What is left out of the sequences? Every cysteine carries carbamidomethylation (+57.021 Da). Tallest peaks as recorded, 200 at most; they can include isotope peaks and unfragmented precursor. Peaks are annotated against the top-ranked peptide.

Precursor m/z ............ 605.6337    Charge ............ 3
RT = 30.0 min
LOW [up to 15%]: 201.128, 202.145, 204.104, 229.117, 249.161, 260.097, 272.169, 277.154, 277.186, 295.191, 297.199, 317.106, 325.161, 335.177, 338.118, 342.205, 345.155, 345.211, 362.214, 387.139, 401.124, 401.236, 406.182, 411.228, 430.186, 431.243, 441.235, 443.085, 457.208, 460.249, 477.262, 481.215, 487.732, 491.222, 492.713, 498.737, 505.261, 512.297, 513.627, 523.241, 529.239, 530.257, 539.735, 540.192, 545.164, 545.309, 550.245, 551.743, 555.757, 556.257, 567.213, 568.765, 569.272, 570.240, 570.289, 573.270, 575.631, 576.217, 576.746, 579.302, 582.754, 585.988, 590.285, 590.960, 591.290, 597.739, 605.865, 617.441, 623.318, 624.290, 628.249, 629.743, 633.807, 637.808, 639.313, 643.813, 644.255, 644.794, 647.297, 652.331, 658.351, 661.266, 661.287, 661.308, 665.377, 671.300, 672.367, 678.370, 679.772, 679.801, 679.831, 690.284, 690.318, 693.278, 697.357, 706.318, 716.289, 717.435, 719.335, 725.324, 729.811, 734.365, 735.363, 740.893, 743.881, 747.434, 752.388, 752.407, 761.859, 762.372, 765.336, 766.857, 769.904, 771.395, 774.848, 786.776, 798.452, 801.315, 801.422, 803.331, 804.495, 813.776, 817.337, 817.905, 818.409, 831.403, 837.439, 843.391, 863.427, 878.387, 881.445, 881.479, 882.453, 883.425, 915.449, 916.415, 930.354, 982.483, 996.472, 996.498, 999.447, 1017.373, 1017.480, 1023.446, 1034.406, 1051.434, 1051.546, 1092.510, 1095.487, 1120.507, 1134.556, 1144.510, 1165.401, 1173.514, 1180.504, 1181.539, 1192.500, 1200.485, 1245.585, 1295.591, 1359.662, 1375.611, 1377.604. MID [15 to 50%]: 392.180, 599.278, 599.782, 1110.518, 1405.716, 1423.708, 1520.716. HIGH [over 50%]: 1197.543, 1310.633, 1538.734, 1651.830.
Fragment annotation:
mz,ion
1538.734,y13
1197.543,y10
1310.633,y11
1651.830,y14
392.180,b3
1520.716,y13-H2O
599.278,y10^2
599.782,y10^2 13C
1423.708,y12
1110.518,y9
1405.716,y12-H2O
1092.510,y9-H2O
229.117,internal-LD
752.407,y6
249.161,a2
441.235,y7^2
996.472,y8
801.422,b7-H2O
881.445,y7
863.427,y7-H2O
665.377,y5
882.453,y7 13C
555.757,y9^2
498.737,y8^2
505.261,b4
1180.504,y10-NH3
817.905,y14-NH3^2
647.297,y11-NH3^2
590.285,y10-H2O^2
818.409,y14-NH3^2 13C
277.154,b2
317.106,internal-SND
What it could be:
1. YLDLISNDESRNTFK	99%
Molecular formula: C79H123N21O28; Monoisotopic mass: 1813.8846 Da; Matched intensity: 54%; Bonds covered: 10 of 14; Protein match: Lysine--tRNA ligase (lysS, Q8XD57); Location: 171-185; Organism: Escherichia coli; Residues the ladder does not order: R11-K15

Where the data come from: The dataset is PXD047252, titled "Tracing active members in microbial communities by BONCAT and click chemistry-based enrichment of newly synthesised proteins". Species listed for the study: Saccharomyces cerevisiae and Escherichia coli str. K-12 substr. W3110. Proteins were proteolysed with trypsin. MS used: Bruker Daltonics timsTOF series.